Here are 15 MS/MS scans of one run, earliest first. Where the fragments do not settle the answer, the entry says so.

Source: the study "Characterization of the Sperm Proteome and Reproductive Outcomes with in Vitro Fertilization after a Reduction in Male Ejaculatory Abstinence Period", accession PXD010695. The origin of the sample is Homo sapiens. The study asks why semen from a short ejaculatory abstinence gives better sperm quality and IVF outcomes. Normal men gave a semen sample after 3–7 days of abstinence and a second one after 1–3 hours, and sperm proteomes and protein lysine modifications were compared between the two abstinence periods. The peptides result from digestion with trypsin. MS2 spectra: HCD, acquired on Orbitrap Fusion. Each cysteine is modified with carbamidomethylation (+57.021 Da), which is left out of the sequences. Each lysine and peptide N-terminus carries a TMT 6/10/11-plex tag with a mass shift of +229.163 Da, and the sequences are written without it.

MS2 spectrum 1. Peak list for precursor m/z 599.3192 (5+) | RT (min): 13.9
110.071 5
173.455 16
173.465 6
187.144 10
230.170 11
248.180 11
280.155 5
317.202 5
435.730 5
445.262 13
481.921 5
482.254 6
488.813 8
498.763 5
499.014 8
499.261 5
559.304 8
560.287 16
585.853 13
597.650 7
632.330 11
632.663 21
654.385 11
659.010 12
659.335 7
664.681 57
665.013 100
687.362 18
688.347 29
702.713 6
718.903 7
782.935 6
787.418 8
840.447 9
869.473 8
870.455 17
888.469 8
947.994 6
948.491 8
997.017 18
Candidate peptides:
#1 SQN(+0.98)QVTIPSQDQEHGHKENK (confidence 0.80)
#2 SQNQ(+0.98)VTIPSQDQEHGHKENK (confidence 0.15)
Species: Homo sapiens
Explained peaks for the first candidate: 665.013 (y13^3+i), 664.681 (y13^3), 688.347 (b4), 632.663 (y12^3+i), 870.455 (b6-H2O), 560.287 (b3), 585.853 (y6^2), 445.262 (b2), 230.170 (whole tag), 632.330 (y12^3), 654.385 (y7^2), 840.447 (y10^2), 948.491 (y12^2+i), 787.418 (b5), 888.469 (b6), 488.813 (y4^2), 718.903 (y8^2), 782.935 (y9^2), 947.994 (y12^2), 317.202 (b1), 110.071 (imm(H))

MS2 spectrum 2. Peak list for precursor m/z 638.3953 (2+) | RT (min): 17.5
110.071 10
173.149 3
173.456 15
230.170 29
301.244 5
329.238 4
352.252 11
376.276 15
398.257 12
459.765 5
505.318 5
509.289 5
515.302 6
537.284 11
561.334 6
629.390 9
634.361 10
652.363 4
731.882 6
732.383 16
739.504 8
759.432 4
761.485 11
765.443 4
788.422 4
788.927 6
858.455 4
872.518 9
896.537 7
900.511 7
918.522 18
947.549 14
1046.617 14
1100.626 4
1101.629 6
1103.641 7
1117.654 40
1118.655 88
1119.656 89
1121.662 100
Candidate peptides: unknown

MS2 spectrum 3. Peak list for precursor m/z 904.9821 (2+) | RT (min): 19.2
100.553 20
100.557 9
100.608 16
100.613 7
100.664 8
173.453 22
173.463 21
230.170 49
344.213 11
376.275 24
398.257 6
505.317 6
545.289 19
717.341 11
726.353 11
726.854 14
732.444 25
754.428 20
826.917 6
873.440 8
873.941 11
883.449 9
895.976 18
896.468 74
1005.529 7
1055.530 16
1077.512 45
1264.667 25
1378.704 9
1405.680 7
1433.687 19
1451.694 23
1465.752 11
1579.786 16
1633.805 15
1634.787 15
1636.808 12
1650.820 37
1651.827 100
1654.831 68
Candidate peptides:
#1 NSNPALNDNLEK + a sodium ion in place of a proton (+21.982 Da) (site open) (confidence 0.90)
Species: Homo sapiens
Explained peaks: 896.468 (p-NH3^2), 230.170 (whole tag), 1077.512 (b8), 732.444 (y4), 1264.667 (y9), 376.275 (y1), 1433.687 (b11), 545.289 (b3), 895.976 (p-H2O^2), 1465.752 (y11), 344.213 (b1), 1378.704 (y10), 1405.680 (a11), 505.317 (y2)

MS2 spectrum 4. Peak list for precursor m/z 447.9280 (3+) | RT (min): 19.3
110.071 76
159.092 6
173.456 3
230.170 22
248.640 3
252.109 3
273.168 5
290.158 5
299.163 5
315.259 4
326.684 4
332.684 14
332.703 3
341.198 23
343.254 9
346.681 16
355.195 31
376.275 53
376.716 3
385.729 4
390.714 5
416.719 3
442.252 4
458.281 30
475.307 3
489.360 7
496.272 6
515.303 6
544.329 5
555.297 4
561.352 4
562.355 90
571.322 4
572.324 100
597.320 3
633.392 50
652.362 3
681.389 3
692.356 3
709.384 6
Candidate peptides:
#1 IN(+0.98)NHAWK (confidence 0.98)
Residues whose order the peaks leave open: none
Explained peaks: 572.324 (b3), 562.355 (y2), 110.071 (imm(H)), 376.275 (y1), 633.392 (y3), 355.195 (b4^2), 458.281 (b2), 230.170 (whole tag), 346.681 (b4-NH3^2), 343.254 (b1), 709.384 (b4), 159.092 (imm(W)), 390.714 (b5^2), 273.168 (y2-NH3^2), 544.329 (a3), 442.252 (p-NH3^3), 555.297 (b3-NH3), 385.729 (y4^2), 315.259 (a1), 252.109 (int(NH)), 692.356 (b4-NH3), 681.389 (a4)

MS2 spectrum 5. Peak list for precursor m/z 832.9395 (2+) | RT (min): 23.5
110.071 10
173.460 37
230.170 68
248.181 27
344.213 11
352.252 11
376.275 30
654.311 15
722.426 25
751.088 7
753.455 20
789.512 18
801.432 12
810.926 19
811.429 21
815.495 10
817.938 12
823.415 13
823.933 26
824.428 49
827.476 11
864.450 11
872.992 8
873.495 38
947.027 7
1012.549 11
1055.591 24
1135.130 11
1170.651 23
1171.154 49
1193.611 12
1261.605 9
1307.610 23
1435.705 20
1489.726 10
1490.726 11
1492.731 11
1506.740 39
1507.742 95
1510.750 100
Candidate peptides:
#1 NQSLEFSTMK + a sodium ion in place of a proton (+21.982 Da) (site open) (confidence 0.40)
Explained peaks: 230.170 (whole tag), 824.428 (p-NH3^2), 376.275 (y1), 823.933 (p-H2O^2), 823.415 (b5), 1193.611 (y8), 344.213 (b1)

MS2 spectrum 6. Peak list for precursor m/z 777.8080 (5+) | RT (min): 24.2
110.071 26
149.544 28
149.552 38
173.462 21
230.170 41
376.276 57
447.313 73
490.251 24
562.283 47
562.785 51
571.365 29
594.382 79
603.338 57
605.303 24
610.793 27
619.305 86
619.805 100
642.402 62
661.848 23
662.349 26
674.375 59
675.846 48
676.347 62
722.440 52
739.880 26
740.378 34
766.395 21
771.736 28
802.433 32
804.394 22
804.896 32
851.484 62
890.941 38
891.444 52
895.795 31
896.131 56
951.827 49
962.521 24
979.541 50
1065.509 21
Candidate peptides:
#1 MELAQAGTPAPTKPHDYRQEQPETFWIQR via the M+1 peak (confidence 0.90)
Species: Homo sapiens
Residues whose order the peaks leave open: M1-E2, A6-T8, P9-A10, P11-K13, P14-D16, Y17-R29
Explained peaks: 674.375 (b4), 603.338 (b3), 896.131 (y19^3+i), 891.444 (y13^2+i), 951.827 (y21^3), 230.170 (whole tag), 890.941 (y13^2), 802.433 (b5), 895.795 (y19^3), 110.071 (imm(H)), 490.251 (b2), 1065.509 (y16^2)

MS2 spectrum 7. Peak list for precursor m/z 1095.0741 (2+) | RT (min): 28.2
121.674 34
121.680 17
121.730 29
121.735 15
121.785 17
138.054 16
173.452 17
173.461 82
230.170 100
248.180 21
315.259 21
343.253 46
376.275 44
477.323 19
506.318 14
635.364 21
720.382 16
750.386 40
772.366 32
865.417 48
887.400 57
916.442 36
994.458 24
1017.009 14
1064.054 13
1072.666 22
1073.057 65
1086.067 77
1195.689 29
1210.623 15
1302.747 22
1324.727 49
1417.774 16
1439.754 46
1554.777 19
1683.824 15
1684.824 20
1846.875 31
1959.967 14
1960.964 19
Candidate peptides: unidentified

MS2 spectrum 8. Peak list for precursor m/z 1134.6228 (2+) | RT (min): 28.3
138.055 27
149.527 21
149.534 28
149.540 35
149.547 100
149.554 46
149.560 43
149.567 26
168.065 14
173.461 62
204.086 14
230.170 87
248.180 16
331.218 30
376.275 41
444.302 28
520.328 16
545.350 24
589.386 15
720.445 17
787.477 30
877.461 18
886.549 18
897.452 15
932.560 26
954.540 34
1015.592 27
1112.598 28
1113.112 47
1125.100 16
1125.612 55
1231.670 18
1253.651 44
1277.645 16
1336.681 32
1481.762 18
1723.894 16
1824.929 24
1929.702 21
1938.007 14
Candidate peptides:
#1 TITLEVEPSDTIENVK with a sodium ion in place of a proton (+21.982 Da); the site is not settled (confidence 0.90)
Explained peaks: 230.170 (whole tag), 1125.612 (p-H2O^2), 376.275 (y1), 1336.681 (b10), 331.218 (b1), 787.477 (b5), 444.302 (b2), 932.560 (y6), 1824.929 (y14), 545.350 (b3), 886.549 (b6), 1231.670 (y9), 1481.762 (y11), 1723.894 (y13), 589.386 (y3), 1938.007 (y15)

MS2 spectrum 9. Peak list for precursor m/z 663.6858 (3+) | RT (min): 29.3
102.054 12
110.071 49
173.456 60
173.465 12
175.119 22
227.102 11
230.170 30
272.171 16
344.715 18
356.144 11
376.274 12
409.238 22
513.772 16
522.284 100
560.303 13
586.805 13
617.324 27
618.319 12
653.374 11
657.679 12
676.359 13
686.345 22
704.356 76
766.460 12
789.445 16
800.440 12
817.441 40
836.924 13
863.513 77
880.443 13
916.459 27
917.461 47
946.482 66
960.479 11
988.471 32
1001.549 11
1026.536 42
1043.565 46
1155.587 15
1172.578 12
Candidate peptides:
#1 SGWGSIEPEEFLRPR (confidence 0.99)
Species: Homo sapiens
Residues whose order the peaks leave open: G2-W3, P8-E9, F11-R13
Explained peaks: 522.284 (y8^2), 704.356 (b5), 946.482 (b7), 1043.565 (y8), 1026.536 (y8-NH3), 817.441 (b6), 230.170 (whole tag), 617.324 (b4), 686.345 (b5-H2O), 409.238 (y6^2), 175.119 (y1), 344.715 (y5^2), 789.445 (a6), 513.772 (y8-NH3^2), 272.171 (y2), 1155.587 (y9-NH3), 586.805 (y9^2), 676.359 (a5), 560.303 (b3), 836.924 (y14^2), 800.440 (y6-NH3), 657.679 (p-H2O^3), 1172.578 (b9), 102.054 (imm(E)), 227.102 (int(EP)), 356.144 (int(EPE))

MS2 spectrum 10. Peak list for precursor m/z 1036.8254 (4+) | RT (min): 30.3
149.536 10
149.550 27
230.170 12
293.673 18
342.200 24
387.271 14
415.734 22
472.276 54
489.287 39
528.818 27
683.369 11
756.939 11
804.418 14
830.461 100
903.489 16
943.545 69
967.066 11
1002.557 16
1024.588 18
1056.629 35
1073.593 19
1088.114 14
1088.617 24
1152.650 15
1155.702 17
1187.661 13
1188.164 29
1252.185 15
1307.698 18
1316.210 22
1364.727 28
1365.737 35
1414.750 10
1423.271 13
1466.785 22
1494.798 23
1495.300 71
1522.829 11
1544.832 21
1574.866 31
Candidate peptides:
#1 TSAPPFILVGSNVQEAQGWKPLPGHAVVSQSDVLR via the M+1 peak (confidence 0.95)
Species: Homo sapiens
Residues whose order the peaks leave open: T1-A3, P4-F6, G10-N12, A16-Q17, G18-K20, P21-L22, P23-H25, S29-D32, V33-R35
Explained peaks: 830.461 (b6), 1495.300 (y26^2+i), 943.545 (b7), 489.287 (b3), 1365.737 (y23^2), 1056.629 (b8), 1574.866 (y15), 1188.164 (y20^2+i), 1364.727 (y13), 1088.617 (y18^2+i), 1494.798 (y26^2), 1316.210 (y22^2), 1073.593 (y10), 1307.698 (y22-NH3^2), 1155.702 (b9), 1002.557 (y9), 903.489 (y8), 1252.185 (y21^2), 1088.114 (y18^2), 387.271 (y3), 804.418 (y7), 1187.661 (y20^2), 230.170 (whole tag)

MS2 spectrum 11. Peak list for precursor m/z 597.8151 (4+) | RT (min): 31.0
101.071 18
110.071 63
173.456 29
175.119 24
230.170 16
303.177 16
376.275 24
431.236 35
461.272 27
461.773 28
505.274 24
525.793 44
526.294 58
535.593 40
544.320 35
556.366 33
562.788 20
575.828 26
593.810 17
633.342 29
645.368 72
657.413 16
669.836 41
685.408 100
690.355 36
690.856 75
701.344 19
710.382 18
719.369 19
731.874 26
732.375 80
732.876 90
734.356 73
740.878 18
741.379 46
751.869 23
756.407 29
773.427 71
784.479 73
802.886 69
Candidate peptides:
#1 LVNEVHEVDDTIQTLQQR with a sodium ion in place of a proton (+21.982 Da) (unlocalised) (confidence 0.90)
Species: Homo sapiens
Explained peaks: 685.408 (b4), 734.356 (y12^2), 784.479 (b5), 645.368 (y5), 773.427 (y6), 802.886 (y13^2), 110.071 (imm(H)), 526.294 (b7^2+i), 525.793 (b7^2), 669.836 (y11^2), 535.593 (y13^3), 431.236 (y3), 544.320 (y4), 556.366 (b3), 756.407 (y6-NH3), 461.773 (b6^2+i), 461.272 (b6^2), 175.119 (y1), 751.869 (b11^2), 562.788 (y9^2), 701.344 (b10^2), 101.071 (imm(Q)), 657.413 (a4), 303.177 (y2), 230.170 (whole tag)

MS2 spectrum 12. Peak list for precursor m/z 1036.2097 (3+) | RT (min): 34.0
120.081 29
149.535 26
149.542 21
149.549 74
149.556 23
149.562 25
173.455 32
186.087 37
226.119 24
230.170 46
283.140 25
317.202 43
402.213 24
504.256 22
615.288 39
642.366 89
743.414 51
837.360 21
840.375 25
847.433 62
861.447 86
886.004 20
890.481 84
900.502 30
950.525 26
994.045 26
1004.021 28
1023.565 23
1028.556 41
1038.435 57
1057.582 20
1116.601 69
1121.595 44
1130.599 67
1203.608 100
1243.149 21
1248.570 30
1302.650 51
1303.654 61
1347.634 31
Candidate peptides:
#1 SPIDTFPTDPIKESSWPQGFGQLT (confidence 0.90)
Species: Homo sapiens
Residues whose order the peaks leave open: P2-D4, P7-D9, P10-K12, S15-W16, P17-Q18, G19-T24
Explained peaks: 1203.608 (b9), 642.366 (b4), 890.481 (b6), 1130.599 (b16^2), 847.433 (y8), 743.414 (b5), 230.170 (whole tag), 1121.595 (b16-H2O^2), 317.202 (b1), 1028.556 (b15-H2O^2), 615.288 (int(PQGFGQ)), 186.087 (int(QG)), 120.081 (imm(F)), 950.525 (b13^2), 994.045 (b14^2), 283.140 (int(PQG)), 226.119 (int(PQ)), 1243.149 (b18^2), 886.004 (b12^2)

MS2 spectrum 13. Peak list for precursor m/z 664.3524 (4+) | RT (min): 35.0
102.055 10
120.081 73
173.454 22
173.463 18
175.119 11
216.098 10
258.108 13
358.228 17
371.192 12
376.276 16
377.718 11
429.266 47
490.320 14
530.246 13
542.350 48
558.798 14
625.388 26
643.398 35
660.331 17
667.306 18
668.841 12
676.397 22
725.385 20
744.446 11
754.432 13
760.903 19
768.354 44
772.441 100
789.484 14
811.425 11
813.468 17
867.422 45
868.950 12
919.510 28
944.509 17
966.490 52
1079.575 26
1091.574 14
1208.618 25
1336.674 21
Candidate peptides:
#1 QALTEFNTAIQEIVVTHW(+31.99)HR (confidence 0.90)
Species: Homo sapiens
Residues whose order the peaks leave open: W18-H19
Explained peaks: 772.441 (b5), 120.081 (imm(F)), 966.490 (y7), 542.350 (b3), 429.266 (b2), 867.422 (y6), 768.354 (y5), 643.398 (b4), 919.510 (b6), 625.388 (b4-H2O), 1079.575 (y8), 1208.618 (y9), 1336.674 (y10), 725.385 (y11^2), 760.903 (y12^2), 667.306 (y4), 660.331 (y10-NH3^2), 358.228 (b1), 754.432 (b5-H2O), 258.108 (int(QE)), 530.246 (y3), 371.192 (int(IQE)), 668.841 (y10^2), 811.425 (y13^2), 175.119 (y1), 744.446 (a5), 102.055 (imm(E)), 216.098 (int(NT))

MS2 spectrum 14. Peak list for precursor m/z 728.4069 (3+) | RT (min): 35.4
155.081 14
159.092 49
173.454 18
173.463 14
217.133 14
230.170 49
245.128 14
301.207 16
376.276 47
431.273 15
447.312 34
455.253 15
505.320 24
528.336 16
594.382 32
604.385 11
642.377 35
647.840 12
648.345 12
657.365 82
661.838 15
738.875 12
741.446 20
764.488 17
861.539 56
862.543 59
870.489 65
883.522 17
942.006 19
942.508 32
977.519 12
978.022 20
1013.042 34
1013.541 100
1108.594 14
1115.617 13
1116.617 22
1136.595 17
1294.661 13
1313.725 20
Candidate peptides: none found

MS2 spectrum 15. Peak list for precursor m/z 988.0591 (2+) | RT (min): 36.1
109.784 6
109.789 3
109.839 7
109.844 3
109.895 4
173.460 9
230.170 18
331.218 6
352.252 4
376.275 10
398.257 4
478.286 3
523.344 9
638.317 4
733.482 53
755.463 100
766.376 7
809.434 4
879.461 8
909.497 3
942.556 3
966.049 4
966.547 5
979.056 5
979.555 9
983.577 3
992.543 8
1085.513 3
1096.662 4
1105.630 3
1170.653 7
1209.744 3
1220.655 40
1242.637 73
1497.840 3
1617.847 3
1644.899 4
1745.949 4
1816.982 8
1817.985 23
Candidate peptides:
#1 TFCQLILDPIFK with a sodium ion in place of a proton (+21.982 Da); the site is not settled (confidence 0.90)
Species: Homo sapiens
Explained peaks: 1242.637 (b8), 733.482 (y4), 230.170 (whole tag), 376.275 (y1), 979.555 (p-NH3^2), 523.344 (y2), 879.461 (b5), 992.543 (b6), 766.376 (b4), 331.218 (b1), 966.547 (y6-NH3), 979.056 (p-H2O^2), 1096.662 (y7), 638.317 (b3), 1644.899 (y11), 478.286 (b2), 1105.630 (b7), 1497.840 (y10), 983.577 (y6), 1209.744 (y8)